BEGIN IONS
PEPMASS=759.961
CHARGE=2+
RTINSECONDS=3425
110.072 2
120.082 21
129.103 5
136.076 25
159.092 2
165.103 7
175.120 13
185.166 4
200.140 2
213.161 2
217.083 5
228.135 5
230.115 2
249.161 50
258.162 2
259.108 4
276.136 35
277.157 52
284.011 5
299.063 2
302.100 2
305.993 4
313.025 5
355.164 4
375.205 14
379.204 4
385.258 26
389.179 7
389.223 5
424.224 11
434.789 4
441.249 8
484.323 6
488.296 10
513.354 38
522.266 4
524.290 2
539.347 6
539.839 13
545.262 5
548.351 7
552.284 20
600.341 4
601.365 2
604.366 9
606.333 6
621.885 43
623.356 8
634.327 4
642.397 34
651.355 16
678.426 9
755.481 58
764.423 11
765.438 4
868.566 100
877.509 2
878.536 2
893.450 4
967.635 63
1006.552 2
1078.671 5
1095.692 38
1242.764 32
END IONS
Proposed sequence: YLFQVILEKPIR
Chance of being right: 0.99
Monoisotopic mass: 1517.8970 Da
Cleavages seen: 10 of 11
From protein: Protein kinase C zeta type (PRKCZ, Q05513)
Location: 465-476
Taxon: Homo sapiens
Order taken from the database: P10-I11
Assignments: [(175.120, "y1"), (385.258, "y3"), (513.354, "y4"), (642.397, "y5"), (755.481, "y6"), (868.566, "y7"), (434.789, "y7^2"), (967.635, "y8"), (484.323, "y8^2"), (1095.692, "y9"), (548.351, "y9^2"), (1242.764, "y10"), (621.885, "y10^2"), (678.426, "y11^2"), (277.157, "b2"), (424.224, "b3"), (552.284, "b4"), (651.355, "b5"), (1078.671, "y9-17"), (539.347, "y9-18^2"), (539.839, "y9-17^2"), (634.327, "b5-17"), (249.161, "a2"), (524.290, "a4"), (623.356, "a5"), (185.166, "VI-28 internal"), (200.140, "QV-28 internal"), (213.161, "VI internal"), (228.135, "QV internal"), (276.136, "FQ internal"), (375.205, "FQV internal"), (389.223, "LFQ internal"), (120.082, "Imm-F"), (136.076, "Imm-Y")]

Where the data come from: Sample organism: Homo sapiens. Fragmentation: HCD.